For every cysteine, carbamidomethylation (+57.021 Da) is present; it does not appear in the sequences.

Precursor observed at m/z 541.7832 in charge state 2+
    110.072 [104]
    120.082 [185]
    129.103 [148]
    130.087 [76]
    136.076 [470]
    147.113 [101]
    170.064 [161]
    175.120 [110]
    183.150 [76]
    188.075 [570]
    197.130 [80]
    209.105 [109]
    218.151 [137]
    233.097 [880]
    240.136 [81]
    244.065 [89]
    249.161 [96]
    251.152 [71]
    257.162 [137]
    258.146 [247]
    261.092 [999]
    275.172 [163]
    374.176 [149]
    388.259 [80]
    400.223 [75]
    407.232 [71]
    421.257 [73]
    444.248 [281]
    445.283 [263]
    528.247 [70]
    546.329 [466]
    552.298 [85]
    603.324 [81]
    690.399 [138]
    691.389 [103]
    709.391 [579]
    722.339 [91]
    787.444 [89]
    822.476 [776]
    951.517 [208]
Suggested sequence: MELYTGLQK
P(correct): 0.99
Chemical formula: C48H79N11O15S
Theoretical neutral mass: 1081.5478 Da
Intensity explained: 66%
Backbone bonds with an ion: 8 of 8
From protein: NT-3 growth factor receptor (NTRK3, Q16288)
Residues: 99-107
Taxon: Homo sapiens
Precursor neutral mass: 1081.552 Da
Order not fixed by the main ion series: none
Peak annotations: 129.103: y1-H2O, 130.087: y1-NH3, 136.076: Imm-Y, 147.113: y1, 233.097: a2, 257.162: y2-H2O, 258.146: y2-NH3, 261.092: b2, 275.172: y2, 374.176: b3, 388.259: y3, 400.223: int TGLQ, 445.283: y4, 546.329: y5, 709.391: y6, 822.476: y7, 951.517: y8

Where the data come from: Sample origin: Homo sapiens. Fragmentation used: HCD.